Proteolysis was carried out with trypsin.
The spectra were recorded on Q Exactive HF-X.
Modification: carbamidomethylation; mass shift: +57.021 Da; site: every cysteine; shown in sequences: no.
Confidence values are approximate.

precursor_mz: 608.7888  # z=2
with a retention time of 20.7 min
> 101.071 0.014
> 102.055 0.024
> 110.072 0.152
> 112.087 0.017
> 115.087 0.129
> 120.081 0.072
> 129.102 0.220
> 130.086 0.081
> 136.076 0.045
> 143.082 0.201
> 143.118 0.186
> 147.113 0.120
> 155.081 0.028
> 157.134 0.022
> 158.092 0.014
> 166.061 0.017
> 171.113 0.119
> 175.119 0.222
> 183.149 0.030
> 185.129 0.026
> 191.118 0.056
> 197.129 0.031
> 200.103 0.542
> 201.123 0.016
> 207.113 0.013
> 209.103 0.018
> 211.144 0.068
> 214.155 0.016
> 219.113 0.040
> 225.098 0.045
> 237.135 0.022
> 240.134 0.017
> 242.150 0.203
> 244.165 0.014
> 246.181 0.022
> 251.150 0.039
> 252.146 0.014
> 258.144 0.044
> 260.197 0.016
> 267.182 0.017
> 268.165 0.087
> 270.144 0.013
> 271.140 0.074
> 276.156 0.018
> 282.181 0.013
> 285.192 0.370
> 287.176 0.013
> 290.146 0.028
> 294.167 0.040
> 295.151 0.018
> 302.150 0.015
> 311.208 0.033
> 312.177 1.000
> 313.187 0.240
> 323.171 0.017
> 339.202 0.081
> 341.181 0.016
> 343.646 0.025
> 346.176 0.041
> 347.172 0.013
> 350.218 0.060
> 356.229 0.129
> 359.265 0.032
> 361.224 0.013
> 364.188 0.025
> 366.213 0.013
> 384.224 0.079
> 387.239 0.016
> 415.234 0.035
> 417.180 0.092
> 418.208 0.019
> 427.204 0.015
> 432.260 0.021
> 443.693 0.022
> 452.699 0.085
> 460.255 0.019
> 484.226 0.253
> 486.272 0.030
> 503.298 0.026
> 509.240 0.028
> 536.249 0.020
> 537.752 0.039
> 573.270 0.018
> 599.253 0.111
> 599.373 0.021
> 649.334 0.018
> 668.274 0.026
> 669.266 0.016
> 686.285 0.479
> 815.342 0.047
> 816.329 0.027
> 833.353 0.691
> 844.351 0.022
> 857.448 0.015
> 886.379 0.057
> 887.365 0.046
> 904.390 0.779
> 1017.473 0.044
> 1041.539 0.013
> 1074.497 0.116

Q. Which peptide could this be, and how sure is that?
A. AAGLAFSDGDHR
Confidence: almost certain

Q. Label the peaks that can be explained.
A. 175.12: y1; 312.18: y2; 427.20: y3; 484.23: y4; 599.25: y5; 686.29: y6; 343.65: y6^2+; 833.35: y7; 417.18: y7^2+; 904.39: y8; 452.70: y8^2+; 1017.47: y9; 509.24: y9^2+; 1074.50: y10; 537.75: y10^2+; 573.27: y11^2+; 143.08: b2; 200.10: b3; 313.19: b4; 384.22: b5; 158.09: y1-NH3; 294.17: y2-H2O; 295.15: y2-NH3; 668.27: y6-H2O; 815.34: y7-H2O; 816.33: y7-NH3; 886.38: y8-H2O; 887.37: y8-NH3; 443.69: y8-H2O^2+; 366.21: b5-H2O; 115.09: a2; 285.19: a4; 356.23: a5; 143.12: int(GL-CO); 157.13: int(LA-CO); 171.11: int(GL); 185.13: int(LA); 191.12: int(AF-CO); 219.11: int(AF); 242.15: int(AGL); 110.07: imm(H); 112.09: imm(R-NH3); 120.08: imm(F)